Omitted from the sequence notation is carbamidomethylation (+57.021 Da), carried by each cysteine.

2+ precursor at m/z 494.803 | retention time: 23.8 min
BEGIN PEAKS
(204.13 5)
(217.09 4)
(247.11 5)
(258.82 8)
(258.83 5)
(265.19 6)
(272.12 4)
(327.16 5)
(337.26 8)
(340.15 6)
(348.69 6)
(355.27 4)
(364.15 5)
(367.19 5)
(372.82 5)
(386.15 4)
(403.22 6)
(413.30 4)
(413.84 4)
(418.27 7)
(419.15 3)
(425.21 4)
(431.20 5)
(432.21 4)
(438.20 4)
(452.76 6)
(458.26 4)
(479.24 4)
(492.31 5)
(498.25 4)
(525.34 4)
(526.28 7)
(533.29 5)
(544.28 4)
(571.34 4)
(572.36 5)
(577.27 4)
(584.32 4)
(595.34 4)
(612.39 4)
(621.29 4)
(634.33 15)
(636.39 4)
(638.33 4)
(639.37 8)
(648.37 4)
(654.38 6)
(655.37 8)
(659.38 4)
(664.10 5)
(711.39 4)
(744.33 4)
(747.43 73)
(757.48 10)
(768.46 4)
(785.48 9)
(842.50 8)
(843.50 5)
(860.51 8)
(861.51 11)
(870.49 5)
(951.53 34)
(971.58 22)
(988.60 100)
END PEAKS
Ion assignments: 204.13 [y2], 418.27 [y4], 533.29 [y5], 634.33 [y6], 747.43 [y7], 860.51 [y8], 355.27 [b3], 571.34 [b5], 785.48 [b7], 842.50 [b8], 843.50 [y8-17], 337.26 [b3-18], 654.38 [b6-18], 655.37 [b6-17], 768.46 [b7-17], 757.48 [a7], 988.60 [parent]
Ranking:
  KLLTDTLGK (99%)
Mods: none
Calculated monoisotopic mass: 987.5964 Da
Share of listed intensity explained: 50%
Backbone bonds with an ion: 7 of 8
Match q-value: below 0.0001
Taxon: Caulobacter vibrioides
Cleavage: one end was not made by the enzyme
Residues whose order the peaks leave open: T6-L7

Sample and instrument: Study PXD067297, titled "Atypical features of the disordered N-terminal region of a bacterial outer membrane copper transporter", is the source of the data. Organism: Caulobacter vibrioides NA1000. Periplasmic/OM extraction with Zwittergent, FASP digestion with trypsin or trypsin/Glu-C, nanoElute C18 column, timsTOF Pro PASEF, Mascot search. Conditions of this sample: strain: NA1000; medium: PYE. The protease here was trypsin. Acquisition was done on timsTOF Pro.